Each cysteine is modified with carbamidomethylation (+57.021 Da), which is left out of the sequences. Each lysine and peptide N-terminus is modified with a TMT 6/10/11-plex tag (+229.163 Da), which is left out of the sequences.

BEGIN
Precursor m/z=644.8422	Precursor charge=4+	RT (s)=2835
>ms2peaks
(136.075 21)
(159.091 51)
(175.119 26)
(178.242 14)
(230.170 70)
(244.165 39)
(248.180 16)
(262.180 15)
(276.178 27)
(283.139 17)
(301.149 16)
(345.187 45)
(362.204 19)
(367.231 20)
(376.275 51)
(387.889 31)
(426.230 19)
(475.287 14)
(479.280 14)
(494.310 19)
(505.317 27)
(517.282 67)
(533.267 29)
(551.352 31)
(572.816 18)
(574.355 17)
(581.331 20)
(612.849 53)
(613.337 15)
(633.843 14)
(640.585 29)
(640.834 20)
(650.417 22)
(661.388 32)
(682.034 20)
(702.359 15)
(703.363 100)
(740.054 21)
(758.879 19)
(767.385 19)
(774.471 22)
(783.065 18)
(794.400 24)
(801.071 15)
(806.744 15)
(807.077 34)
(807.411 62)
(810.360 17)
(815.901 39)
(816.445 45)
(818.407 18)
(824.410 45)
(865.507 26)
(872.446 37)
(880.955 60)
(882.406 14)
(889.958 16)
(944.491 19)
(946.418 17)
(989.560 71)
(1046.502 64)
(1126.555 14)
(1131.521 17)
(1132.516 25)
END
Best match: ESAWILNQEDKDRPSSSR, probability 0.99
PTMs: only the fixed ones
Chemical formula: C104[13C]8H180N30[15N]2O37
Monoisotopic mass: 2575.3396 Da
Precursor mass error: +0.0 ppm
Matched intensity: 46%
Bond coverage: 11 of 17
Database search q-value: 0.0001
Source protein: Mitochondrial poly(A) polymerase (MTPAP, A0ABI7XKH5)
Organism: Felis catus
Precursor neutral mass: 2575.340 Da
Fragment annotation: imm. W (159.091) | y1 (175.119) | whole tag (230.170) | y6²⁺ (345.187) | y8³⁺ (387.889) | y9³⁺ (426.230) | b3 (517.282) | y5 (533.267) | y8-NH3²⁺ (572.816) | y8²⁺ (581.331) | precursor-NH3⁴⁺ (640.585) | precursor-NH3⁴⁺ 13C (640.834) | b13³⁺ (682.034) | b4 (703.363) | y17³⁺ (740.054) | y11-NH3²⁺ (758.879) | y11²⁺ (767.385) | y12-NH3²⁺ (815.901) | b5 (816.445) | y12²⁺ (824.410) | y13-NH3²⁺ (872.446) | y13²⁺ (880.955) | b12²⁺ (944.491)

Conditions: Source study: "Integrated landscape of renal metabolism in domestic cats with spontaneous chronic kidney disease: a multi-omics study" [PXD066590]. The sample analysed here came from Felis catus. Conditions of this sample: material: kidney cortex. Protease: trypsin. The spectra were recorded on Orbitrap Fusion Lumos.